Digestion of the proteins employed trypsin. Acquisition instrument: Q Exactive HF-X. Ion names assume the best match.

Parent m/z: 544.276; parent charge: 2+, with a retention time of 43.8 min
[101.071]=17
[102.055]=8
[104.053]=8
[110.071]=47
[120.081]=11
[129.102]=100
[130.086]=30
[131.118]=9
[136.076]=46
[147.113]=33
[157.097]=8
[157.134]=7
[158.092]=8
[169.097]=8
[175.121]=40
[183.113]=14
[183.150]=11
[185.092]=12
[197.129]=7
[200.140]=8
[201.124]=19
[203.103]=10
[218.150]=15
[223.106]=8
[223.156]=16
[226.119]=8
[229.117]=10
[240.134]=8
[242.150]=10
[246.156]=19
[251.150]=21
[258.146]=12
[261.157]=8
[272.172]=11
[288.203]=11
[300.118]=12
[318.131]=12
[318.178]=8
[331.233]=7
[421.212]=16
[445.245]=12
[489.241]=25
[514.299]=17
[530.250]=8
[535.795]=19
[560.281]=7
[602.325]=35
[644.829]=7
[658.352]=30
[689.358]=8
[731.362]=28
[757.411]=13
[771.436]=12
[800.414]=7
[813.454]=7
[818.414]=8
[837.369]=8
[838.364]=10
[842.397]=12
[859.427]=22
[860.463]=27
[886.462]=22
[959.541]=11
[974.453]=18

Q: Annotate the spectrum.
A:
| m/z | ion |
|---|---|
| 175.121 | y1 |
| 246.156 | y2 |
| 489.241 | y4 |
| 602.325 | y5 |
| 731.362 | y6 |
| 859.427 | y7 |
| 974.453 | y8 |
| 229.117 | b2 |
| 158.092 | y1-NH3 |
| 421.212 | y7-H2O^2 |
| 201.124 | a2 |
| 101.071 | immonium Q |
| 102.055 | immonium E |

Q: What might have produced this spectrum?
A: LDQELNEAR
Estimated confidence: highly likely

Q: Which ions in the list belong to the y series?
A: y1, y2, y4, y5, y6, y7 and y8.

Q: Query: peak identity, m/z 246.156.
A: The peak at m/z 246.156 is assigned to y2, which represents the last 2 residues (AR), charge 1+.

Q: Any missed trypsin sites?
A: No.

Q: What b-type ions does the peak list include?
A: b2.